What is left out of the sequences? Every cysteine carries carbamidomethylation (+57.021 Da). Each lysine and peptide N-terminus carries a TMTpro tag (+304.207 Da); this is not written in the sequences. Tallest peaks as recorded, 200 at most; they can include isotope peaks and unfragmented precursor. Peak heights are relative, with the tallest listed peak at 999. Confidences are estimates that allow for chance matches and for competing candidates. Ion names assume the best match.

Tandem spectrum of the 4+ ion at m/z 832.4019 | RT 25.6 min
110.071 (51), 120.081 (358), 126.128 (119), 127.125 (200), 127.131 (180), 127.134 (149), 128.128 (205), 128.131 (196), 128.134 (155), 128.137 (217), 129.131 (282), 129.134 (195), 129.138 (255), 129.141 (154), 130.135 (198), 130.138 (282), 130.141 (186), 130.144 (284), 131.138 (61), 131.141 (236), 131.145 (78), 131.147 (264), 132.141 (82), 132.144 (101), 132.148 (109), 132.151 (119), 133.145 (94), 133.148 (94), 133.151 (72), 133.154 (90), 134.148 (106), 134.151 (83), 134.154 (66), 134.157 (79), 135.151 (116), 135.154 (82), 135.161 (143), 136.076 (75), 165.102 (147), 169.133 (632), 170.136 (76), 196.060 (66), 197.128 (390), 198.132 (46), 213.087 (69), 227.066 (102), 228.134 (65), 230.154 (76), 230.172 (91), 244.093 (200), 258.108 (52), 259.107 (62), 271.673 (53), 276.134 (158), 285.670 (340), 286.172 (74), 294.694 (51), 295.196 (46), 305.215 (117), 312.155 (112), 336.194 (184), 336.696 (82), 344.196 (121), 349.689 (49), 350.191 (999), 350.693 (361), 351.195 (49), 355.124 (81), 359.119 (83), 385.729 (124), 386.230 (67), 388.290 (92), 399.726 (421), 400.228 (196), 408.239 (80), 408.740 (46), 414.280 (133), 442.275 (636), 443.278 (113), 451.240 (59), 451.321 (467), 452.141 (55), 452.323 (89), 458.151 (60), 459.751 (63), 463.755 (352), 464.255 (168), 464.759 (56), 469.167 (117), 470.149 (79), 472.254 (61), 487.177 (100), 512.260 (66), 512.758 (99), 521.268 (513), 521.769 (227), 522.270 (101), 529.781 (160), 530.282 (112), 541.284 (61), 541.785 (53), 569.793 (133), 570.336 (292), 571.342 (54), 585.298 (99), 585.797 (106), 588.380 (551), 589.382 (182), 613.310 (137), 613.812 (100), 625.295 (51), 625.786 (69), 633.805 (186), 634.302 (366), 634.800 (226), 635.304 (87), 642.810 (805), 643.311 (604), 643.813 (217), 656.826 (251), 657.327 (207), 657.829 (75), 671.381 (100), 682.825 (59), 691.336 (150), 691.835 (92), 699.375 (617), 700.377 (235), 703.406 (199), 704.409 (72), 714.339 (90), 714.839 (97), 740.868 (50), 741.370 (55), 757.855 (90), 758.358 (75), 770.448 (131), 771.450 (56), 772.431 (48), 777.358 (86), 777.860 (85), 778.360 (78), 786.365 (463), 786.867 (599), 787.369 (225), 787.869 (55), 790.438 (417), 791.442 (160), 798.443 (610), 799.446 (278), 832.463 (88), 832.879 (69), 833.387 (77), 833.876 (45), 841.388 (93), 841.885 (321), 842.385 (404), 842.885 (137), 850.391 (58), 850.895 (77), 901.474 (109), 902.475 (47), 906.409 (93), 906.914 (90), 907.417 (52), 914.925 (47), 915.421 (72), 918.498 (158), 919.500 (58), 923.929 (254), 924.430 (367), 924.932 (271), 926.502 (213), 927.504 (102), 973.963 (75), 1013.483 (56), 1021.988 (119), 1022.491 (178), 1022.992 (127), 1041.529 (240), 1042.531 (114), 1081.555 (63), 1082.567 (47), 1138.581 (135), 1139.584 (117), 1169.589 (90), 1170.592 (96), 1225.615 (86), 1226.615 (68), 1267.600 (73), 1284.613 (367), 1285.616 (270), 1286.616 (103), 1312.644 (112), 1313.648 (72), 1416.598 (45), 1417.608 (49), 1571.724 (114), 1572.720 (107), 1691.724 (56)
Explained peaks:
y1 +K	451.321
y2 +H	588.380
y2++	294.694
y3 +D	703.406
y4 +S	790.438
y5 +Q	918.498
y5++	459.751
y6 +Y	1081.555
y6++	541.284
y7 +G	1138.581
y7++	569.793
y8 +S	1225.615
y8++	613.310
y9 +S	1312.644
y9++	656.826
y10++ +D	714.339
y11++ +S	757.855
y12 +G	1571.724
y12++	786.365
y13++ +Q	850.391
y14++ +F	923.929
y16++ +PV	1021.988
b1 +H	442.275
b2 +Q	570.336
b2++	285.670
b3 +E	699.375
b3++	350.191
b4 +V	798.443
b4++	399.726
b5 +Q	926.502
b5++	463.755
b6 +D	1041.529
b6++	521.268
b7 +Q	1169.589
b7++	585.298
b8 +D	1284.613
b8++	642.810
b9++ +P	691.336
b10++ +V	740.868
y4-H2O	772.431
y5-NH3	901.474
y5-NH3++	451.240
y12-H2O++	777.358
y13-H2O++	841.388
y13-NH3++	841.885
y14-H2O++	914.925
y14-NH3++	915.421
y16-NH3++	1013.483
b6-H2O++	512.260
b6-NH3++	512.758
b8-H2O++	633.805
b8-NH3++	634.302
b9-NH3++	682.825
a1	414.280
a3	671.381
a4	770.448
internal-PV-CO	169.133
internal-PV	197.128
internal-DP	213.087
internal-VQ	228.134
internal-QD	244.093
internal-QE	258.108
internal-FQ	276.134
internal-DPV	312.155
internal-PVF	344.196
internal-DQD	359.119
internal-PVFQ	472.254
internal-QDQD	487.177
H immonium	110.071
F immonium	120.081
Y immonium	136.076
tag ion	305.215
reporter ion	126.128
reporter ion	127.125
reporter ion	127.131
reporter ion	127.134
reporter ion	128.128
reporter ion	128.131
reporter ion	128.134
reporter ion	128.137
reporter ion	129.131
reporter ion	129.134
reporter ion	129.138
reporter ion	129.141
reporter ion	130.135
reporter ion	130.138
reporter ion	130.141
reporter ion	130.144
reporter ion	131.138
reporter ion	131.141
reporter ion	131.145
reporter ion	131.147
reporter ion	132.141
reporter ion	132.144
reporter ion	132.148
reporter ion	132.151
reporter ion	133.145
reporter ion	133.148
reporter ion	133.151
reporter ion	133.154
reporter ion	134.148
reporter ion	134.151
reporter ion	134.154
reporter ion	134.157
reporter ion	135.151
reporter ion	135.154
reporter ion	135.161
internal-PV-CO isotope	170.136
internal-PV isotope	198.132
b2++ isotope	286.172
b3++ isotope	350.693
b3++ 2nd isotope	351.195
b4++ isotope	400.228
b1 isotope	443.278
y1 isotope	452.323
b5++ isotope	464.255
b5++ 2nd isotope	464.759
b6++ isotope	521.769
b6++ 2nd isotope	522.270
y6++ isotope	541.785
b2 isotope	571.342
b7++ isotope	585.797
y2 isotope	589.382
y8++ isotope	613.812
b8-NH3++ isotope	634.800
b8-NH3++ 2nd isotope	635.304
b8++ isotope	643.311
b8++ 2nd isotope	643.813
y9++ isotope	657.327
y9++ 2nd isotope	657.829
b9++ isotope	691.835
b3 isotope	700.377
y3 isotope	704.409
y10++ isotope	714.839
b10++ isotope	741.370
y11++ isotope	758.358
a4 isotope	771.450
y12-H2O++ isotope	777.860
y12-H2O++ 2nd isotope	778.360
y12++ isotope	786.867
y12++ 2nd isotope	787.369
y12++ 3rd isotope	787.869
y4 isotope	791.442
b4 isotope	799.446
y13-NH3++ isotope	842.385
y13-NH3++ 2nd isotope	842.885
y13++ isotope	850.895
y5-NH3 isotope	902.475
y5 isotope	919.500
y14++ isotope	924.430
y14++ 2nd isotope	924.932
b5 isotope	927.504
y16++ isotope	1022.491
y16++ 2nd isotope	1022.992
b6 isotope	1042.531
y6 isotope	1082.567
y7 isotope	1139.584
b7 isotope	1170.592
y8 isotope	1226.615
b8 isotope	1285.616
b8 2nd isotope	1286.616
y9 isotope	1313.648
y12 isotope	1572.720
Possible sequences:
#1 HQEVQDQDPVFQGSDSSGYQSDHK: 99%
Mods: only the fixed ones
Monoisotopic mass: 3325.5733 Da
Precursor mass error: +1.6 ppm
Explained intensity: 91%
Backbone bonds with an ion: 23 of 23
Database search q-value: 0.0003
Protein: DNA-directed RNA polymerase I subunit RPA43 (POLR1F, Q3B726)
Position in protein: 284-307
Protein's organism: Homo sapiens
Neutral mass: 3325.578 Da
Order not shown by the fragments: none

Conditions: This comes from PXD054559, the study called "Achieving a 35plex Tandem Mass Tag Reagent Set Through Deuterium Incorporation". The analysed material came from Homo sapiens. Recorded for this sample: material: cells. The protease here was trypsin. Fragmented using HCD.